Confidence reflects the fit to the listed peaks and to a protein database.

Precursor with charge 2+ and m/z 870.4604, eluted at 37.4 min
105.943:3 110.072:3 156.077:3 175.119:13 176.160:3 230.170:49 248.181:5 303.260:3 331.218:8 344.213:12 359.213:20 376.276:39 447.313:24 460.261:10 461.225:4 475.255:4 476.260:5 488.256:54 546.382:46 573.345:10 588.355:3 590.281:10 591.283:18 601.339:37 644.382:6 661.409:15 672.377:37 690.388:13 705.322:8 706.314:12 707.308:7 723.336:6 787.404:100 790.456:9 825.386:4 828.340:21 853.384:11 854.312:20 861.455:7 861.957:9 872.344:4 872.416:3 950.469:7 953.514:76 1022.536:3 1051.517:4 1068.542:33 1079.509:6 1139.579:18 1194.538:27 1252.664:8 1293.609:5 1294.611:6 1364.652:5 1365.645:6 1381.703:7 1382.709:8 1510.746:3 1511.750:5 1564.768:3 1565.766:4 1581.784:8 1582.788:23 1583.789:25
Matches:
  [TMT6plex]-EEIAN[Deamidated]YEDVAK[TMT6plex] (prob. 0.99)
Calculated monoisotopic mass: 1738.9031 Da; Error: +1.8 ppm; Share of listed intensity explained: 72%; Cleavages seen: 10 of 10; From protein: Carboxypeptidase Q (Cpq, Q9WVJ3); Position in protein: 36-46; Residues the ladder does not order: none
Peaks accounted for: 230.170: tag ion, 331.218: a(1), 359.213: b(1), 376.276: y(1), 447.313: y(2), 460.261: a(2), 488.256: b(2), 546.382: y(3), 573.345: a(3), 601.339: b(3), 644.382: y(4)-NH3, 661.409: y(4), 672.377: b(4), 787.404: b(5), 790.456: y(5), 861.455: parent-H2O^2, 861.957: parent-H2O^2+i, 950.469: b(6), 953.514: y(6), 1051.517: y(7)-NH3, 1068.542: y(7), 1079.509: b(7), 1139.579: y(8), 1194.538: b(8), 1252.664: y(9), 1293.609: b(9), 1294.611: b(9)+i, 1364.652: b(10), 1365.645: b(10)+i, 1381.703: y(10), 1382.709: y(10)+i

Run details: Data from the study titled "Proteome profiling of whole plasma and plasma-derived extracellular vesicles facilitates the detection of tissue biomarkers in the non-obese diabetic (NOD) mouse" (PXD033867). This sample is of Mus musculus origin. Conditions of this sample: strain: NOD; fraction: HiRIEF fraction 02. The enzyme used for digestion was trypsin. For these measurements the instrument was Q Exactive HF and fragmentation was done by HCD.